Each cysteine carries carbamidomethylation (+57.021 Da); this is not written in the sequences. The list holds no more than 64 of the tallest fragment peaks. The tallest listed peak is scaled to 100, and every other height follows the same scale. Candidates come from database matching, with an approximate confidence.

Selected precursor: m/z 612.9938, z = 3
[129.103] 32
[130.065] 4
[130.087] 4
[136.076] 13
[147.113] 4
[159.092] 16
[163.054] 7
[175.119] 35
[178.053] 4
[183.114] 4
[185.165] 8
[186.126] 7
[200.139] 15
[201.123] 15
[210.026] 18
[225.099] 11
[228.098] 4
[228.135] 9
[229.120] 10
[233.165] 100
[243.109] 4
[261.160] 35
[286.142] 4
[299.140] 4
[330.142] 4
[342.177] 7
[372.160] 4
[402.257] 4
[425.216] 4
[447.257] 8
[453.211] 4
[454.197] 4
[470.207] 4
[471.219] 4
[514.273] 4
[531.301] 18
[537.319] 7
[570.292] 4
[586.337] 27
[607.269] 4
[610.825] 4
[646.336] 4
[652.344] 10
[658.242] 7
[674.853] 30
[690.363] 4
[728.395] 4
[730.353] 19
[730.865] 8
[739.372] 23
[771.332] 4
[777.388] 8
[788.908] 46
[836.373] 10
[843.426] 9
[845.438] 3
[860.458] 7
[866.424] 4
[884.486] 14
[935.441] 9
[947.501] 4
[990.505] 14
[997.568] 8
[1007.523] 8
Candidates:
* FIVEGANVFITDEARR | secure
Mods: none | Elemental formula: C82H129N23O25 | Monoisotopic mass: 1835.9530 Da | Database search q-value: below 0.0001 | Neutral mass: 1835.960 Da
Assigned peaks:
- 175.119: y1
- 201.123: internal VE-CO
- 229.120: internal VE
- 233.165: a2
- 243.109: internal GAN
- 261.160: b2
- 286.142: internal VEG
- 342.177: internal GANV
- 402.257: y3
- 514.273: y4-NH3
- 531.301: y4
- 610.825: y10^2+
- 646.336: y5
- 674.853: y12^2+
- 730.353: y6-NH3
- 730.865: y13-NH3^2+
- 739.372: y13^2+
- 788.908: y14^2+
- 843.426: y7-NH3
- 860.458: y7
- 990.505: y8-NH3
- 1007.523: y8

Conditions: Material from Toxoplasma gondii RH was analysed. Conditions of this sample: strain: RH; material: tachyzoites (purified from human foreskin fibroblasts); treatment: biotin 160 µM; time: 18 h; medium: D10 medium on human foreskin fibroblasts; extract: streptavidin pull-down of biotinylated proteins, on-bead trypsin digest. Peptides were generated by digestion with trypsin. Analysis was carried out on Q Exactive.